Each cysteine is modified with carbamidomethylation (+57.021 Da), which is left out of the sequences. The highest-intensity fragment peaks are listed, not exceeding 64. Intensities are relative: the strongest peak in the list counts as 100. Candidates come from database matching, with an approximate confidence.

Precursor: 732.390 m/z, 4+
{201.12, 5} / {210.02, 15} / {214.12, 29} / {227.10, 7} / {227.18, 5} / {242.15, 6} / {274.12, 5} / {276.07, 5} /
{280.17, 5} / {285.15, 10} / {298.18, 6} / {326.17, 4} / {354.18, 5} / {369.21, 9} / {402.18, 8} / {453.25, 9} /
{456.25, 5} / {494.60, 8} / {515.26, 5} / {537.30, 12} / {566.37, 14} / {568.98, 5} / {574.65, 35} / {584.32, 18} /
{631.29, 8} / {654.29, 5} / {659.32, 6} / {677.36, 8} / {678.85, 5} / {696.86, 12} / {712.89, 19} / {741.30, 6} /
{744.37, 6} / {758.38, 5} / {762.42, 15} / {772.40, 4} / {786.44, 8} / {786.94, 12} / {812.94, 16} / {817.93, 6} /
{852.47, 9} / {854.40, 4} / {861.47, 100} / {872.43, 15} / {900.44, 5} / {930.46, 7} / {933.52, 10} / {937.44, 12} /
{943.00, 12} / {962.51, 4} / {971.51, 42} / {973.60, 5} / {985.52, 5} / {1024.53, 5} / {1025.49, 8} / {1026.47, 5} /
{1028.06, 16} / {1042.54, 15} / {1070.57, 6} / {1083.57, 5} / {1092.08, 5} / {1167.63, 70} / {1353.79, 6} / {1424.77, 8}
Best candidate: NVASVCLQIGYPTVASVPHSIIN[Ammonia-loss]GYKR
ID confidence: 65%
Ion assignments:
y16++: 861.47
y10: 1167.63
y18++: 971.51
y16+++: 574.65
b2: 214.12
y13++: 712.89
y10++: 584.32
y15++: 812.94
y19++: 1028.06
b10: 1042.54
b8: 872.43
y14++: 762.42
y17++: 943.00
y8: 933.52
b3: 285.15
b5-H2O: 453.25
internal PTVA: 369.21
b6: 631.29
internal CLQ: 402.18
y12++: 677.36
y13: 1424.77
y9: 1070.57
internal LQ: 242.15
b7: 744.37
internal PTV: 298.18
internal PTV-H2O: 280.17
y20-NH3++: 1083.57
internal TV: 201.12
b9: 985.52
internal PTVAS: 456.25
b10-H2O: 1024.53
internal CL: 274.12
internal CLQI: 515.26
b4-H2O: 354.18
y20++: 1092.08
internal II: 227.18
y18-H2O++: 962.51

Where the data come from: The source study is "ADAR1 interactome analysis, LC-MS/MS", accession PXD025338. The sample material stems from Homo sapiens. Experimental condition: strain: HEK-293T; material: cells. The protease used was trypsin. Instrument and fragmentation method: Q Exactive, HCD.